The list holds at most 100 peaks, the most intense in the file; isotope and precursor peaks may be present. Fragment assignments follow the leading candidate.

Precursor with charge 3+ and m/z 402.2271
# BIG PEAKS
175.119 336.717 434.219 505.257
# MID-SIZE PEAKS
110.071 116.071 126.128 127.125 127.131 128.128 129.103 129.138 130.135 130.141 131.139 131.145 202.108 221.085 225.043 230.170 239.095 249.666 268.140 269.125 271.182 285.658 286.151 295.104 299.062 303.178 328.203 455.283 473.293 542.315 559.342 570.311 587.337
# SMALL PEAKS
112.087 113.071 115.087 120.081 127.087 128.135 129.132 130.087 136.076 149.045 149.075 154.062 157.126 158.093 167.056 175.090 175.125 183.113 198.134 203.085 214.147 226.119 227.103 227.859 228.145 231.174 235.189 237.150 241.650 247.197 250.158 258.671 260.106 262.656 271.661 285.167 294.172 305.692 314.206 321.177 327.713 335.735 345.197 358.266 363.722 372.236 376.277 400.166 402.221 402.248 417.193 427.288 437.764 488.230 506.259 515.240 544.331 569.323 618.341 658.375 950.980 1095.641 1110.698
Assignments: 175.119: y1; 303.178: y2; 434.219: y3; 505.257: y4; 618.341: y5; 473.293: b2; 237.150: b2++; 587.337: b3; 294.172: b3++; 158.093: y1-NH3; 286.151: y2-NH3; 417.193: y3-NH3; 488.230: y4-NH3; 455.283: b2-H2O; 228.145: b2-H2O++; 569.323: b3-H2O; 570.311: b3-NH3; 285.167: b3-H2O++; 285.658: b3-NH3++; 559.342: a3; 112.087: imm. R-NH3; 230.170: cleaved tag; 126.128: tag reporter; 127.125: tag reporter; 127.131: tag reporter; 128.128: tag reporter; 128.135: tag reporter; 129.132: tag reporter; 129.138: tag reporter; 130.135: tag reporter; 130.141: tag reporter; 131.139: tag reporter; 131.145: tag reporter; 231.174: cleaved tag iso1; 506.259: y4 iso1
Plausible peptides:
#1 K[TMT6plex]DNIAMQR, 0.80
#2 [TMT6plex]-KDNIAMQR, 0.10
Taxon: Drosophila melanogaster | Precursor neutral mass: 1203.659 Da

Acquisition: Species sampled: Drosophila melanogaster. Conditions of this sample: extract: iPOND streptavidin pull-down of EdU-labelled nascent chromatin; multiplexed conditions: EdU pulse and thymidine chase replicates. The enzyme used for digestion was trypsin. Peptide fragmentation: HCD.